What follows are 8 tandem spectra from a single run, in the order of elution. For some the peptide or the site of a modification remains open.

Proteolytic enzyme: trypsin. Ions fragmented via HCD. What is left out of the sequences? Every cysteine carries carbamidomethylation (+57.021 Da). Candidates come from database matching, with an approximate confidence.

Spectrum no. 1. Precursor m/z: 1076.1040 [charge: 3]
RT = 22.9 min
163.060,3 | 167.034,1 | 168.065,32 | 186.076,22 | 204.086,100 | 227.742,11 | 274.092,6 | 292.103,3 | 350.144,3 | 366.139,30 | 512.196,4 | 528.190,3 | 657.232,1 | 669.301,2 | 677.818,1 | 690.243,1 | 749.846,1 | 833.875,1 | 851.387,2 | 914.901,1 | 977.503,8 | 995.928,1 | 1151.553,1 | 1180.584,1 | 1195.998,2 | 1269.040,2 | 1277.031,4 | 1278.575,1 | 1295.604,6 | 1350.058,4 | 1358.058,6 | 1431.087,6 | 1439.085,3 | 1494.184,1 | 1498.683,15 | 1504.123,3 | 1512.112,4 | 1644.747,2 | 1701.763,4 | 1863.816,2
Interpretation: none found

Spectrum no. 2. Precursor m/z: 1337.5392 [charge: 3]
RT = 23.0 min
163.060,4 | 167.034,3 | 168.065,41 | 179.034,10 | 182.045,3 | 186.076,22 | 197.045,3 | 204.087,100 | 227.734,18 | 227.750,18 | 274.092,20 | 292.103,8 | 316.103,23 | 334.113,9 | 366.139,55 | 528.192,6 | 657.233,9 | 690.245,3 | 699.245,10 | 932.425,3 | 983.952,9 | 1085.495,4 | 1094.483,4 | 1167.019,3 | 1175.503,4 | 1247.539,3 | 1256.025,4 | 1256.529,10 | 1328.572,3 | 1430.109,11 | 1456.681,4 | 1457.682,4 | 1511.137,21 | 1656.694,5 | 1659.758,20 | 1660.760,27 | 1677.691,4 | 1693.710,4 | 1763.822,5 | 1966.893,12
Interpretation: none found

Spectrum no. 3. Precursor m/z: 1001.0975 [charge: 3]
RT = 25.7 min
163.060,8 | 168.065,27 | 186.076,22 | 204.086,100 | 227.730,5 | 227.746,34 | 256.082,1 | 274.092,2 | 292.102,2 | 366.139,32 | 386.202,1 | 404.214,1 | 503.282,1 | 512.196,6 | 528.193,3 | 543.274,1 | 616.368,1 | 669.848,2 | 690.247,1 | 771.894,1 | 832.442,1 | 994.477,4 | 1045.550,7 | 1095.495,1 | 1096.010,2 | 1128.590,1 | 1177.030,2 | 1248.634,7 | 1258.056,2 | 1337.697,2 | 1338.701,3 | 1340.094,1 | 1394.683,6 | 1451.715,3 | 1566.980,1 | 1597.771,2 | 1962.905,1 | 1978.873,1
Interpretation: NVTDLVEGAK with an N-glycan of about 1956 Da, composition not settled - very likely
Peak annotations: 404.21 [y4]; 503.28 [y5]; 616.37 [y6]; 832.44 [y8]; 543.27 [b5]; 386.20 [y4-H2O]; 168.07 [HexNAc-2H2O]; 186.08 [HexNAc-H2O]; 204.09 [HexNAc]; 366.14 [HexHexNAc]; 512.20 [HexHexNAcFuc]; 528.19 [Hex2HexNAc]; 1045.55 [Y0]; 1248.63 [Y1]; 1394.68 [Y1+Fuc]; 1451.72 [Y2]; 1597.77 [Y2+Fuc]

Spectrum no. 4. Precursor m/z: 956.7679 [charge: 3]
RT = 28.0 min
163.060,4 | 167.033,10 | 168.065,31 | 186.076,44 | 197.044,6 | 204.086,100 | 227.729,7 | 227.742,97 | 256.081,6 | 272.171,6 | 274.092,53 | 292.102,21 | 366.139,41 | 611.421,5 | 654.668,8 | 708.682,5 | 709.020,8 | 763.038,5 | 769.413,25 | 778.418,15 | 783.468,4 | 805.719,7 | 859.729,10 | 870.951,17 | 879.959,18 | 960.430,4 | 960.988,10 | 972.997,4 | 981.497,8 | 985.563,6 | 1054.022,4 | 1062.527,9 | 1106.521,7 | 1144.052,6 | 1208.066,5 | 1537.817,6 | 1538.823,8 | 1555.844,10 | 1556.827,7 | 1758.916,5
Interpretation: unassigned

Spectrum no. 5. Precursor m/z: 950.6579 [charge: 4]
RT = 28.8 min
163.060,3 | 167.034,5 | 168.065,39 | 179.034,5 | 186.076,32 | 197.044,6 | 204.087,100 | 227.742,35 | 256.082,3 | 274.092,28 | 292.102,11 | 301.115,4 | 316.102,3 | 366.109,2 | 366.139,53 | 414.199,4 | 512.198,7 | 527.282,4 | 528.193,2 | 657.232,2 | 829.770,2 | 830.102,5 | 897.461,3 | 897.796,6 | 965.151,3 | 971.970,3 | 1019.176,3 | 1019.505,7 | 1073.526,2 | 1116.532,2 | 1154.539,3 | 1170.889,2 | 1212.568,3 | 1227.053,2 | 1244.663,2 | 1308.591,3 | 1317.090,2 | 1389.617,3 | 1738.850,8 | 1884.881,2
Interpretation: DGQLLPSSN[Glycan:HexNAc5Hex5Fuc1NeuAc1]YSNIK selected as M+1 - very likely
Modifications: an N-glycan of composition HexNAc5Hex5Fuc1NeuAc1 on N9 | Explained intensity: 72%
Peak annotations: 301.12 [b3]; 414.20 [b4]; 527.28 [b5]; 168.07 [HexNAc-2H2O]; 186.08 [HexNAc-H2O]; 204.09 [HexNAc]; 274.09 [NeuAc-H2O]; 292.10 [NeuAc]; 366.14 [HexHexNAc]; 512.20 [HexHexNAcFuc]; 528.19 [Hex2HexNAc]; 657.23 [HexHexNAcNeuAc]; 1738.85 [Y1]; 1884.88 [Y1+Fuc]

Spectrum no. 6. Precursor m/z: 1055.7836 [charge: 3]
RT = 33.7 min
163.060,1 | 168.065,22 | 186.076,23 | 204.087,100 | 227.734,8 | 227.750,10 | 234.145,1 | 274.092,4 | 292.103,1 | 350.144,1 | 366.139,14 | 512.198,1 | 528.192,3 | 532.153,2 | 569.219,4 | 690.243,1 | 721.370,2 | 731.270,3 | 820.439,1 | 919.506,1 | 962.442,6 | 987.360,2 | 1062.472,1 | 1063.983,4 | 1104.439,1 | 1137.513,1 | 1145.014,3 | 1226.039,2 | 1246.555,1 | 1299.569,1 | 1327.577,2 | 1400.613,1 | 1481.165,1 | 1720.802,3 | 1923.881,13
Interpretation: DGDDEWTSVVVANVSK carrying about 1445 Da of N-glycan of unsettled composition - very likely
Peak annotations: 234.15 [y2]; 532.15 [b5]; 1104.44 [b10]; 987.36 [b9-H2O]; 168.07 [HexNAc-2H2O]; 186.08 [HexNAc-H2O]; 204.09 [HexNAc]; 366.14 [HexHexNAc]; 512.20 [HexHexNAcFuc]; 528.19 [Hex2HexNAc]; 962.44 [Y1++]; 1063.98 [Y2++]; 1145.01 [Y3++]; 1226.04 [Y4++]; 1720.80 [Y0]; 1923.88 [Y1]

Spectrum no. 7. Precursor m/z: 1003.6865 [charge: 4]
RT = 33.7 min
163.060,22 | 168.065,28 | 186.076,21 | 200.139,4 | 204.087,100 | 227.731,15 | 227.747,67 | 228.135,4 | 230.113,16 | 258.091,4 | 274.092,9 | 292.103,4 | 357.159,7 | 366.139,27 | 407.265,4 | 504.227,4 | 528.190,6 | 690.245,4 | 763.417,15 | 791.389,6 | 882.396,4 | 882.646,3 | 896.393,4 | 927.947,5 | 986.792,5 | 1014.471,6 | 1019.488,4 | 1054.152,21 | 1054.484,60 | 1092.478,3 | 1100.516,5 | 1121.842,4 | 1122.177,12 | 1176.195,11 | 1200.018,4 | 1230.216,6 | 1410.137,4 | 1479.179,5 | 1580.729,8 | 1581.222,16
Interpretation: not identified

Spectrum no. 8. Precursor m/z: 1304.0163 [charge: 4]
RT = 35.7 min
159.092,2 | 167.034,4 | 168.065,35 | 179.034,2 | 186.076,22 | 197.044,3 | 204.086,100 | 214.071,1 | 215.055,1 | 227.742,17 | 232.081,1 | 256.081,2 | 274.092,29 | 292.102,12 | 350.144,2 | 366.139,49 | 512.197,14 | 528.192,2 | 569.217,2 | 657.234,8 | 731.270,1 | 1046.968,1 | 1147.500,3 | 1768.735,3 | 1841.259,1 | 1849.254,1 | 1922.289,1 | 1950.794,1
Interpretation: unassigned